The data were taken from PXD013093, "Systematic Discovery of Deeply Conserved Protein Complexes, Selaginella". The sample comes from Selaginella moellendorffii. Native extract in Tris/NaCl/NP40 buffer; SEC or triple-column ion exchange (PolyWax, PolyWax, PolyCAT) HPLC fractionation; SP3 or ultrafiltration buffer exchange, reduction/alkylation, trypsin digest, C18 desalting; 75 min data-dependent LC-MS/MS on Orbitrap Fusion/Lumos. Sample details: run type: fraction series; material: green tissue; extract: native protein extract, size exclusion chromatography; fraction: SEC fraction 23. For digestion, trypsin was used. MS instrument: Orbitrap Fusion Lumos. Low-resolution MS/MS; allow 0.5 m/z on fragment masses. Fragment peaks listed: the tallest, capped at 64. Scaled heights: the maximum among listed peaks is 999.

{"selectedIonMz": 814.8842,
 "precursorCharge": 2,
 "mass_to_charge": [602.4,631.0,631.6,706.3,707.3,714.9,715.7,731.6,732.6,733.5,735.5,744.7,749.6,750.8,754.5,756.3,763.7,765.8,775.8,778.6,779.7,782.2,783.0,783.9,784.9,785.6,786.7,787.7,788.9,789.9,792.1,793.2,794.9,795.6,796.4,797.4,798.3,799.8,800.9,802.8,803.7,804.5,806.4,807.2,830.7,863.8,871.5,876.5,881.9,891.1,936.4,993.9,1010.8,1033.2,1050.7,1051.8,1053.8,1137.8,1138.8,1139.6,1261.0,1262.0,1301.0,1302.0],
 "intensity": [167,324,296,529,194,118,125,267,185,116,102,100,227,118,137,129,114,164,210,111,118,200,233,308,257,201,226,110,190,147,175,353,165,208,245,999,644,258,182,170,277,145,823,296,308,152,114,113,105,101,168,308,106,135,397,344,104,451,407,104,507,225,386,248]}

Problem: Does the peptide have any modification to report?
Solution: No.

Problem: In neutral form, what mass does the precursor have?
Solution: 1627.754 Da, found by subtracting 1.00728 from the m/z and multiplying the difference by 2.

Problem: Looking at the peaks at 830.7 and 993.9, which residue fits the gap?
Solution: With a residue mass of 163.1, tyrosine (Y) matches the gap of 163.2.

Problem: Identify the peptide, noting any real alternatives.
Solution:
#1 SLQYSGYVESSSHGK (near certain, 99%)

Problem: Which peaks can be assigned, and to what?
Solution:
731.6	y7
830.7	y8
993.9	y9
1050.7	y10
1137.8	y11
1138.8	y11 M+1
1301.0	y12
1302.0	y12 M+1

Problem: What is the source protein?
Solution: Peptide N-acetyl-beta-D-glucosaminyl asparaginase amidase A N-terminal domain-containing protein (SELMODRAFT_11523, D8SGC1), residues 372 to 386 (other genes whose proteins hold it: 1).

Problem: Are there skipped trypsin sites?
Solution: Missed cleavages: none.

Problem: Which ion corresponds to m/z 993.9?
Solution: m/z 993.9 is labelled y9, which refers to the last 9 residues (YVESSSHGK), charge 1+.